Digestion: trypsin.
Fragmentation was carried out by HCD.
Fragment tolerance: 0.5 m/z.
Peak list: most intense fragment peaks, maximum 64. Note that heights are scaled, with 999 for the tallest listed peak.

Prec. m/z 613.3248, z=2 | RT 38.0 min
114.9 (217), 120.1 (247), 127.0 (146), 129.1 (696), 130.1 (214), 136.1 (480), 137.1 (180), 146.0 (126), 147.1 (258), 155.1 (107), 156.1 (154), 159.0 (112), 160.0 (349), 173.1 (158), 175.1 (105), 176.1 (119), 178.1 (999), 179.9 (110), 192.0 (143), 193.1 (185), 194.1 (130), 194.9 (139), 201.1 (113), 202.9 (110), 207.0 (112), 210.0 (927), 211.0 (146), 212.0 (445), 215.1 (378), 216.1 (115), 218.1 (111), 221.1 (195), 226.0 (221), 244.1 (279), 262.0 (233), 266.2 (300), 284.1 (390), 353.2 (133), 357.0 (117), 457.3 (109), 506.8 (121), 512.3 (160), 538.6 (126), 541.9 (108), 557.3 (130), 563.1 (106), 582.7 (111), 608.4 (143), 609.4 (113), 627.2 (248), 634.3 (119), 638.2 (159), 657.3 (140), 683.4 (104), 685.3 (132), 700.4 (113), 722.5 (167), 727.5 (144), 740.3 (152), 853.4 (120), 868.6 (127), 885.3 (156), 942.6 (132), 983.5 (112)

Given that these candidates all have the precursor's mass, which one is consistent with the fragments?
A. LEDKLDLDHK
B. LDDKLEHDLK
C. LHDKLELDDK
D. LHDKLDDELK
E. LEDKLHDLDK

Answer: A
Matched b and y ions per candidate: 9 for A, 3 for B, 3 for C, 3 for D and 7 for E.

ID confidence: 0.99
Assignments: 129.1: y1-H2O | 147.1: y1 | 215.1: a2 | 266.2: y2-H2O | 284.1: y2 | 512.3: y4 | 627.2: y5 | 740.3: y6 | 868.6: y7 | 942.6: b8 | 983.5: y8